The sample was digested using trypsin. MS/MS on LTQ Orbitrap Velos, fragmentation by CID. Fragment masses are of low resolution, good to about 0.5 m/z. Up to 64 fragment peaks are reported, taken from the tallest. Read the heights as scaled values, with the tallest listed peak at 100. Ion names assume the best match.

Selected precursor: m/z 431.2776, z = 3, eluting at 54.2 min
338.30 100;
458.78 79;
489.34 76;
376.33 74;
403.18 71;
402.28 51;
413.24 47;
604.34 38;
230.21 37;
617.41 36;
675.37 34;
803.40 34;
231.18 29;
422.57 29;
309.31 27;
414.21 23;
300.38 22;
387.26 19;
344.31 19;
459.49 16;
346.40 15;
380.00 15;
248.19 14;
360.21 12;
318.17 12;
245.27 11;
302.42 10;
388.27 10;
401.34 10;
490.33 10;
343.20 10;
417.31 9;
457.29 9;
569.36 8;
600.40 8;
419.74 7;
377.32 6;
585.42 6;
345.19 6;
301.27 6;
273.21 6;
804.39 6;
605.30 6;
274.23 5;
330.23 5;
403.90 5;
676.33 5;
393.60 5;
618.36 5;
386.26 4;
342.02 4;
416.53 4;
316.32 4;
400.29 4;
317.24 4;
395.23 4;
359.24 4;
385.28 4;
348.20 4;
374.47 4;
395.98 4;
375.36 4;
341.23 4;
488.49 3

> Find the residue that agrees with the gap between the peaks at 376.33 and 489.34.
Observed difference: 113.01. Matching residue: leucine or isoleucine (L/I). Residue mass: 113.08.

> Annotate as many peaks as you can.
245.27	y2^2
309.31	y3^2
338.30	b4^2
343.20	b1
359.24	y1-NH3
376.33	y1
377.32	y1 13C
402.28	b5^2
457.29	b2
458.78	b6^2
489.34	y2
490.33	y2 13C
600.40	y3-NH3
604.34	b3
605.30	b3 13C
617.41	y3
618.36	y3 13C
675.37	b4
676.33	b4 13C
803.40	b5
804.39	b5 13C

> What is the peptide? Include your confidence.
(tmt)-LNFAQLK(tmt)
Posterior probability: 90%

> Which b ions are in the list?
b1, b2, b3, b4, b5 and b6.

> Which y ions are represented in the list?
y1, y2 and y3.

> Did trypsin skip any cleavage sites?
No site was missed.

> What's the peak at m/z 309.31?
The annotation at m/z 309.31 is y3^2, which stands for the last 3 residues (QLK), charge 2+.